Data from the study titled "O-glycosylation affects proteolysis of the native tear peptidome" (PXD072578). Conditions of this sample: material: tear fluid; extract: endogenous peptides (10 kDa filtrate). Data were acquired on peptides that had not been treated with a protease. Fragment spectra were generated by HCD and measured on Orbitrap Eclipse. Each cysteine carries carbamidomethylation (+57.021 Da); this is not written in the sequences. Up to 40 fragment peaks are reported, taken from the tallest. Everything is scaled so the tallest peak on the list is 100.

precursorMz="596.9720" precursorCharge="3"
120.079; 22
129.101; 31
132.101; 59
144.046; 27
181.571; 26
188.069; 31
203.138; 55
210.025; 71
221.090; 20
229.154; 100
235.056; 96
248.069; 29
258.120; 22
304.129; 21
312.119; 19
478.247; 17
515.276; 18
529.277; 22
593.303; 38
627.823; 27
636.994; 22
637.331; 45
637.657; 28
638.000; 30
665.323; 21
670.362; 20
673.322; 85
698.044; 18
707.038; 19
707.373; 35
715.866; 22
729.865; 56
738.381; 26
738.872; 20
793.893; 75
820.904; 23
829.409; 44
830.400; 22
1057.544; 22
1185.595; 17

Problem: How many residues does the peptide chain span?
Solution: 15 residues.

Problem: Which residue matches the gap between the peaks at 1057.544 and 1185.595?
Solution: The gap amounts to 128.051; the matching residue is glutamine (Q) at residue mass 128.059.

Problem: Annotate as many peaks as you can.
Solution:
ion	m/z
y1	132.101
y2	203.138
b2	248.069
b9 2+	529.277
b10 2+	593.303
b11 2+	673.322
b12 2+	729.865
b13 2+	793.893
b14-NH3 2+	820.904
b14 2+	829.409
b9	1057.544
b10	1185.595

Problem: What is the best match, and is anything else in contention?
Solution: SCIKRDSPIQCIQAI (confident, 99%)

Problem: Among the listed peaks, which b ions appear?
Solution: b2, b9, b10, b11, b12, b13 and b14.